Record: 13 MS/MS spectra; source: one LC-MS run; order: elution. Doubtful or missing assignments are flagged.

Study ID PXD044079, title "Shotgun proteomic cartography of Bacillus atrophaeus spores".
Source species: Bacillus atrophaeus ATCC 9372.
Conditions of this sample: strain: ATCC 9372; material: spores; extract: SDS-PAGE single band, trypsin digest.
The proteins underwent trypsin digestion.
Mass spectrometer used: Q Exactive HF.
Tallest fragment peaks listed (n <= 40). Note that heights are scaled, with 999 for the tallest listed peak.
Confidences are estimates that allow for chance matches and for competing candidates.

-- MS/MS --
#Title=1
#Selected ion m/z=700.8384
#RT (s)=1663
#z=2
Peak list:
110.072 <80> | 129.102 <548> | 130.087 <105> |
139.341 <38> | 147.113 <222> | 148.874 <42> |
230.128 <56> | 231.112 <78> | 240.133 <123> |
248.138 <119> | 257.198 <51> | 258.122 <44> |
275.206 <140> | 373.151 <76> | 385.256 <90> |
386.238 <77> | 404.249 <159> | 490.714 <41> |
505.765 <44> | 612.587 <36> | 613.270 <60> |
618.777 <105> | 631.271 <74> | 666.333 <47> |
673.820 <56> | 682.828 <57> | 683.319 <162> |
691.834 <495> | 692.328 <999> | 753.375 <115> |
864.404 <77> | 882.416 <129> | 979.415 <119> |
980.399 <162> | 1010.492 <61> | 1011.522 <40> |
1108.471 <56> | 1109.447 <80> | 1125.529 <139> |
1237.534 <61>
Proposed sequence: QFDKESFDEKK 99%
Marked peaks: {"129.102": "y1-H2O", "130.087": "y1-NH3", "147.113": "y1", "248.138": "a2", "257.198": "y2-H2O", "258.122": "b2-H2O", "275.206": "y2", "373.151": "b3-H2O", "386.238": "y3-H2O", "404.249": "y3", "505.765": "y8^2", "618.777": "b10-H2O^2", "631.271": "b5-NH3", "666.333": "y5", "691.834": "precursor-H2O^2", "692.328": "precursor-NH3^2", "753.375": "y6", "864.404": "b7-H2O", "882.416": "b7", "979.415": "b8-H2O", "980.399": "b8-NH3", "1108.471": "b9-H2O", "1109.447": "b9-NH3", "1125.529": "y9", "1237.534": "b10-NH3"}

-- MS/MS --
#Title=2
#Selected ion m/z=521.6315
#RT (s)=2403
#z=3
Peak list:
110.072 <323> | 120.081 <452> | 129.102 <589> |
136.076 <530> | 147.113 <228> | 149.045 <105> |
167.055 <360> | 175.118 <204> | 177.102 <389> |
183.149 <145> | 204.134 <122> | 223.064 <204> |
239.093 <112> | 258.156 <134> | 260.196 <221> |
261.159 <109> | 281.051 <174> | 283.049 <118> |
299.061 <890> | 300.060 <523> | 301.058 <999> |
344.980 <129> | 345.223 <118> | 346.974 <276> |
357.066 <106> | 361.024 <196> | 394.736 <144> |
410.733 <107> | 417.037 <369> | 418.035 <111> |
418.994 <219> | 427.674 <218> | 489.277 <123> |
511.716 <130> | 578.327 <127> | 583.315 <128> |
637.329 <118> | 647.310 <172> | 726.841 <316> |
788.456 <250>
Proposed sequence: SKAHHLTPIFQVGK 90%
Marked peaks: {"110.072": "H immonium", "120.081": "F immonium", "129.102": "y1-H2O", "147.113": "y1", "204.134": "y2", "394.736": "y7^2", "578.327": "y5", "788.456": "y7"}

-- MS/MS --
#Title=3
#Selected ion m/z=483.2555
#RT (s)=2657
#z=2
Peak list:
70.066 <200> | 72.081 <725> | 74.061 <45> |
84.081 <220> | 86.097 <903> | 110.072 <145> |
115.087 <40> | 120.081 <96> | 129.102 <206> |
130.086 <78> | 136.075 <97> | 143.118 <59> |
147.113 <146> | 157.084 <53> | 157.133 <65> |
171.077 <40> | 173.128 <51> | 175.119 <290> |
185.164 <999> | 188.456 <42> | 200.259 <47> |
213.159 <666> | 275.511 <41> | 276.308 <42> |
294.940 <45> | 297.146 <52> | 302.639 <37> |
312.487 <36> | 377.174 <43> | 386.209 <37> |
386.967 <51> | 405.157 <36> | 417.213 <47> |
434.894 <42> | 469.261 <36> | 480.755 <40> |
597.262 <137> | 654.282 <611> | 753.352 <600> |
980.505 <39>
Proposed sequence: VLVGGSYDR 99%
Marked peaks: {"72.081": "V immonium", "86.097": "L/I immonium", "136.075": "Y immonium", "175.119": "y1", "185.164": "a2", "213.159": "b2", "597.262": "y5", "654.282": "y6", "753.352": "y7"}

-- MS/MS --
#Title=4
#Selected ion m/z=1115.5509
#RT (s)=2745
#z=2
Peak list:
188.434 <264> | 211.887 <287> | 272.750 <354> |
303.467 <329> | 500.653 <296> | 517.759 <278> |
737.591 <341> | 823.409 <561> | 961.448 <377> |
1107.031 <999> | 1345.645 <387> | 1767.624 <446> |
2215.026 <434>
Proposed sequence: IVEQDGKDAANKAQSEAEAAGK 60% or other 40%
Marked peaks: {"823.409": "y17^2", "961.448": "y10", "1107.031": "precursor-NH3^2", "1345.645": "y14"}

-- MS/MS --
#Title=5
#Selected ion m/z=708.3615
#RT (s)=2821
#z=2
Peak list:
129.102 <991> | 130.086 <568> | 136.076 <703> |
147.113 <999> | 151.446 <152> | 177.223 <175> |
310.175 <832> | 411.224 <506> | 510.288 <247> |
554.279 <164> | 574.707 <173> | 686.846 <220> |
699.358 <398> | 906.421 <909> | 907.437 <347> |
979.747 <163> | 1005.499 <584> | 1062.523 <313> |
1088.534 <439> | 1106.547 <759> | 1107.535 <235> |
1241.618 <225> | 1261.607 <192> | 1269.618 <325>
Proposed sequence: YNRETLEVTYK 90%
Marked peaks: {"129.102": "y1-H2O", "130.086": "y1-NH3", "136.076": "Y immonium", "147.113": "y1", "310.175": "y2", "411.224": "y3", "510.288": "y4", "699.358": "precursor-H2O^2", "906.421": "b7", "1005.499": "b8", "1088.534": "b9-H2O", "1106.547": "b9", "1241.618": "a10", "1269.618": "b10"}

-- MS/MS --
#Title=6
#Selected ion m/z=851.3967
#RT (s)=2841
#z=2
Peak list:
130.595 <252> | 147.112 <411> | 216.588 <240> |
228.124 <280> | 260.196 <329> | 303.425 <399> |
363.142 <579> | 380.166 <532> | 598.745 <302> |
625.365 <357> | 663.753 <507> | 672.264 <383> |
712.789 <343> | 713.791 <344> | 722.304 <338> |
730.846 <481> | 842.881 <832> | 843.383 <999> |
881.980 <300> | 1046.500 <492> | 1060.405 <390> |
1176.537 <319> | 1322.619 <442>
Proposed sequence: QNHFEYEEHEVLK 99%
Marked peaks: {"147.112": "y1", "260.196": "y2", "363.142": "b3-NH3", "380.166": "b3", "625.365": "y5", "663.753": "b10-NH3^2", "672.264": "b10^2", "712.789": "b11-H2O^2", "842.881": "precursor-NH3^2", "843.383": "precursor-NH3^2 13C", "1060.405": "b8-NH3", "1322.619": "y10"}

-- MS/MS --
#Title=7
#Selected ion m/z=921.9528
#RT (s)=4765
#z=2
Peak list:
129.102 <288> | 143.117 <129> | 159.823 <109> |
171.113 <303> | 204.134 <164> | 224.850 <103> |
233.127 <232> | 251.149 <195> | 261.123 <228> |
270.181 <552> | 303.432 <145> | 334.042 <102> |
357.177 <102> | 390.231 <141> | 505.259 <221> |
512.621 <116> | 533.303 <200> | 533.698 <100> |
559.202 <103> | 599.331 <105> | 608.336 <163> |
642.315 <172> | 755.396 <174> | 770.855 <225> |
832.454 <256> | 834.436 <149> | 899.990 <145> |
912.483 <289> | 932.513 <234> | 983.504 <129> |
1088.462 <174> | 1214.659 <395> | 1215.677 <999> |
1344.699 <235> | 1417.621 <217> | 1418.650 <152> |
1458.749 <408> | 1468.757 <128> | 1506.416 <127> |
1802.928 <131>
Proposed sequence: KDMQDELLDLHDSVGK 90%
Marked peaks: {"129.102": "y1-H2O", "204.134": "y2", "390.231": "y4", "505.259": "y5", "642.315": "y6", "755.396": "y7", "770.855": "b13^2", "983.504": "y9"}

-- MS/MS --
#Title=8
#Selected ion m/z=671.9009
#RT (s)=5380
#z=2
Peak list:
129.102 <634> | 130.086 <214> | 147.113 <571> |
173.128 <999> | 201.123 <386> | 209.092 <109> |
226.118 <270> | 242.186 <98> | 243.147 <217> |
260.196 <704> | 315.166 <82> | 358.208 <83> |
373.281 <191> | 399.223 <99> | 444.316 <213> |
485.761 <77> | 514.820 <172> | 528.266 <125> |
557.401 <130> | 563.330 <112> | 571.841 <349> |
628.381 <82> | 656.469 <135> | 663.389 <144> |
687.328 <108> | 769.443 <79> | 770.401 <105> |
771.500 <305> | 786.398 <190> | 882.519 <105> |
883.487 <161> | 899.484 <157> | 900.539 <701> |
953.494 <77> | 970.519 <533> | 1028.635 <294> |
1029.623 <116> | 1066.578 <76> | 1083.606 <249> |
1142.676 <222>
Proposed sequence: SLNKEDVLAILK 99%
Marked peaks: {"129.102": "y1-H2O", "130.086": "y1-NH3", "147.113": "y1", "173.128": "a2", "201.123": "b2", "242.186": "y2-H2O", "243.147": "int(NK)", "260.196": "y2", "315.166": "b3", "373.281": "y3", "399.223": "int(DVLA)", "444.316": "y4", "485.761": "b9^2", "514.820": "y9^2", "557.401": "y5", "563.330": "y10-NH3^2", "571.841": "y10^2", "628.381": "y11^2", "656.469": "y6", "663.389": "precursor-NH3^2", "687.328": "b6", "771.500": "y7", "786.398": "b7", "899.484": "b8", "900.539": "y8", "953.494": "b9-NH3", "970.519": "b9", "1028.635": "y9", "1066.578": "b10-NH3", "1083.606": "b10", "1142.676": "y10"}

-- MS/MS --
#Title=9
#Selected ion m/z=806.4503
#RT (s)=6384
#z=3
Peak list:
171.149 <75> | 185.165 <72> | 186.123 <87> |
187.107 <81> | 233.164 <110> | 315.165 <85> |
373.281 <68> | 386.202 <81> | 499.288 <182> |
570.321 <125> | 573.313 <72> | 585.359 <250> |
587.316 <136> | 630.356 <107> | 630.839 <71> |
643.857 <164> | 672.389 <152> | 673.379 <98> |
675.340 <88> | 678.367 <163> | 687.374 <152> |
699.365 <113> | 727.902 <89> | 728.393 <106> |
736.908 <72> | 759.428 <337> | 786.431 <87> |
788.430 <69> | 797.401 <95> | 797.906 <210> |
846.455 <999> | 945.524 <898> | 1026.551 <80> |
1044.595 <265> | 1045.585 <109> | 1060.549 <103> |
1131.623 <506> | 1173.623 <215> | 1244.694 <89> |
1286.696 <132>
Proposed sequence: GKEALAEKGAAFISVVSSSPDLLK 99%
Marked peaks: {"186.123": "b2", "187.107": "int(SV)", "315.165": "b3", "373.281": "y3", "386.202": "b4", "499.288": "b5", "570.321": "b6", "585.359": "y5", "587.316": "b12^2", "643.857": "b13^2", "672.389": "y6", "678.367": "b14-H2O^2", "687.374": "b14^2", "699.365": "b7", "727.902": "b15-H2O^2", "728.393": "b15-NH3^2", "736.908": "b15^2", "759.428": "y7", "846.455": "y8", "945.524": "y9", "1026.551": "b11", "1044.595": "y10", "1131.623": "y11", "1173.623": "b12", "1286.696": "b13"}

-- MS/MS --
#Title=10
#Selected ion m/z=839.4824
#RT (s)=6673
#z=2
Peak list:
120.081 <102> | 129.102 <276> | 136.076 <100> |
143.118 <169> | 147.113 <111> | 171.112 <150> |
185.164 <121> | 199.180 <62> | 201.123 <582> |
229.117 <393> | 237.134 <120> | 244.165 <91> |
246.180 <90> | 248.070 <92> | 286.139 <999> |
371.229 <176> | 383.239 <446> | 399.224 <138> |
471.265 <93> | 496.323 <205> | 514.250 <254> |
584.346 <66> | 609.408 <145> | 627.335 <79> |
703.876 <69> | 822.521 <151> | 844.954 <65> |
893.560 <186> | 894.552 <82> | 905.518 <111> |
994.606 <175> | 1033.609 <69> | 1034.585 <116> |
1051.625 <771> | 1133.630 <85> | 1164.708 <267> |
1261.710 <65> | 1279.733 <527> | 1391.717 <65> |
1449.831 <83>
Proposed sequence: DIGIDLGTANVLIHVK 99%
Marked peaks: {"129.102": "y1-H2O", "143.118": "int(IG-CO)", "147.113": "y1", "171.112": "int(IG)", "201.123": "a2", "229.117": "b2", "237.134": "int(HV)", "246.180": "y2", "286.139": "b3", "371.229": "a4", "383.239": "y3", "399.224": "b4", "496.323": "y4", "514.250": "b5", "609.408": "y5", "627.335": "b6", "822.521": "y7", "893.560": "y8", "994.606": "y9", "1033.609": "y10-H2O", "1051.625": "y10", "1164.708": "y11", "1279.733": "y12", "1449.831": "y14"}

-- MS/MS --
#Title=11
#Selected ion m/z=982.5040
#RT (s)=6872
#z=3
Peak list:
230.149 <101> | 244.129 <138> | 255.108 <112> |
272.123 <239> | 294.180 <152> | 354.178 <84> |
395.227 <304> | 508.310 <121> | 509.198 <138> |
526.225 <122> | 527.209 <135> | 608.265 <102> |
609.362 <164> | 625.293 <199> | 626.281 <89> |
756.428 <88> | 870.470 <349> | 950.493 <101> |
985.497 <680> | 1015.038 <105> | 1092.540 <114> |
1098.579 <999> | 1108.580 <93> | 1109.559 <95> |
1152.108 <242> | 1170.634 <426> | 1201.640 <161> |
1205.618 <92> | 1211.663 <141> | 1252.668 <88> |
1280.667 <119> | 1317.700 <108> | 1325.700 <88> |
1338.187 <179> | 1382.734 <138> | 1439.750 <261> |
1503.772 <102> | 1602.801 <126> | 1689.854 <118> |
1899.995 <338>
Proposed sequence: DGVNGTVSSTKPLSYGGNIIDNFTLTFK 99%
Marked peaks: {"230.149": "int(TK)", "244.129": "a3", "272.123": "b3", "294.180": "y2", "395.227": "y3", "508.310": "y4", "526.225": "b6-H2O", "527.209": "b6-NH3", "609.362": "y5", "625.293": "b7-H2O", "626.281": "b7-NH3", "756.428": "y6", "870.470": "y7", "950.493": "y17^2", "985.497": "y8", "1098.579": "y9", "1108.580": "y20^2", "1152.108": "y21^2", "1201.640": "y22^2", "1211.663": "y10", "1280.667": "y24^2", "1325.700": "y11", "1382.734": "y12", "1439.750": "y13", "1602.801": "y14", "1689.854": "y15", "1899.995": "y17"}

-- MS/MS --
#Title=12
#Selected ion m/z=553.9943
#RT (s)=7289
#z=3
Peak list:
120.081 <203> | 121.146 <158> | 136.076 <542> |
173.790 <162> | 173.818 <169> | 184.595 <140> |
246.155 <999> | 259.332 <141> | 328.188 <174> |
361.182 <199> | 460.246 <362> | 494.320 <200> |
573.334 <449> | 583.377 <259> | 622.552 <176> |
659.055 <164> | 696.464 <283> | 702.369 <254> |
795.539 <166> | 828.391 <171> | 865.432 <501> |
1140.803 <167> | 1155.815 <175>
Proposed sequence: LKLIDIVYELVDAR 99%
Marked peaks: {"136.076": "Y immonium", "246.155": "y2", "328.188": "int(DIV)", "361.182": "y3", "460.246": "y4", "573.334": "y5", "583.377": "b5", "696.464": "b6", "702.369": "y6", "795.539": "b7", "865.432": "y7"}

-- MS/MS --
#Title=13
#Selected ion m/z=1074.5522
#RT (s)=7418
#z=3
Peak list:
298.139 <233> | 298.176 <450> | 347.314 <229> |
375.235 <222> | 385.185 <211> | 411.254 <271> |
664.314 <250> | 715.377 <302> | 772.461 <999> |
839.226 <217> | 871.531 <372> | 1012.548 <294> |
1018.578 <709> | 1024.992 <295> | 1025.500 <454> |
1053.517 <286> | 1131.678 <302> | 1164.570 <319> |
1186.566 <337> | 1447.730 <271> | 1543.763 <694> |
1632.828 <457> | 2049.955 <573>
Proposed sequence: VMQELTEYGLVPEAWGGETIFVPLSALSGK 60% or other 40%
Marked peaks: {"298.139": "int(PEA)", "298.176": "int(PLS)", "772.461": "y8", "871.531": "y9", "1131.678": "y11", "1164.570": "b10"}